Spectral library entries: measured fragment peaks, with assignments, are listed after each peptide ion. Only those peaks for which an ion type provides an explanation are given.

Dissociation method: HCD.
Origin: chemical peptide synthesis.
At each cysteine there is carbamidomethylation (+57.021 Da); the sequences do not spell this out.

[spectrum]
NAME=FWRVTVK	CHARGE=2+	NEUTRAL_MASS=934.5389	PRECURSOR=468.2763
(120.081, 22%) (immonium F)
(129.102, 71%) (y1-H2O)
(130.086, 31%) (y1-NH3)
(147.113, 82%) (y1)
(228.170, 4%) (y2-H2O)
(246.181, 16%) (y2)
(306.159, 7%) (a2)
(334.154, 8%) (b2)
(345.689, 6%) (b5++)
(394.740, 5%) (y6++)
(395.221, 5%) (b6++)
(459.273, 24%) (precursor-H2O++)
(459.772, 24%) (precursor-H2O++ isotope)
(490.256, 8%) (b3)
(589.323, 6%) (b4)
(602.397, 17%) (y5)
(690.370, 37%) (b5)
(761.446, 25%) (a6)
(770.468, 4%) (y6-H2O)
(788.482, 12%) (y6)
(789.439, 100%) (b6)
Estimated confidence: 98%